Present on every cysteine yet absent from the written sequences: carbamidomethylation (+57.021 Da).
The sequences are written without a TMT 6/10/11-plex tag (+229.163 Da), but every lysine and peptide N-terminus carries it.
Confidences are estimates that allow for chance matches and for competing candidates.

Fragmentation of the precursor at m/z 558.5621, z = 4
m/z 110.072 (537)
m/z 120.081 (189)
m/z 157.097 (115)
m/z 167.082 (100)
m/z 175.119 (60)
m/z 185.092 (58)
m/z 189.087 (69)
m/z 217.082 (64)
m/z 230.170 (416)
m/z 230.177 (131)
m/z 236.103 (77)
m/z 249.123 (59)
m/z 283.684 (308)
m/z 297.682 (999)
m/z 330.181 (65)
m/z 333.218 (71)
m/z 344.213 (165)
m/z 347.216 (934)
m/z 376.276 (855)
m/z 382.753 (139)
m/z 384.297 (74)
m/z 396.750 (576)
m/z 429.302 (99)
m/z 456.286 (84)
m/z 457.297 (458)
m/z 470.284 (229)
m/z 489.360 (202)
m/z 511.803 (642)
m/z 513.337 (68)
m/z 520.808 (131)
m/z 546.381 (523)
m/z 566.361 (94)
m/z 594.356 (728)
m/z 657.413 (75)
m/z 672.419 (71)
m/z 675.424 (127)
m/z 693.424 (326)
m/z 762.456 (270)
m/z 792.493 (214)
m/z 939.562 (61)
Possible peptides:
#1 NLHVVFTMNPSSEGLK	very high
PTMs: only the fixed ones
Precursor mass error: +0.3 ppm
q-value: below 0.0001
From protein: Cytoplasmic dynein 1 heavy chain 1 (DYNC1H1, Q14204)
Neutral mass: 2230.219 Da
Order not fixed by the main ion series: M8-S11
Fragment ions:
297.682: b3^2+
347.216: b4^2+
376.276: y1
594.356: b3
511.803: b7-H2O^2+
396.750: b5^2+
110.072: imm(H)
546.381: y3
457.297: b2
230.170: tag ion
693.424: b4
762.456: y5
470.284: b6^2+
792.493: b5
489.360: y2
120.081: imm(F)
344.213: b1
520.808: b7^2+
675.424: y4
157.097: int PS-CO
167.082: int PS-H2O
429.302: a2
566.361: a3
657.413: y4-H2O
189.087: int SE-CO
217.082: int SE
939.562: b6
249.123: int FT
185.092: int PS

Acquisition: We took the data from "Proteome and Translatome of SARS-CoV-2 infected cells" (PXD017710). The origin of the sample is Homo sapiens. Conditions of this sample: run type: fraction series; material: cells; fraction: 7. Proteins were proteolysed with trypsin. Instrument: Q Exactive HF, HCD.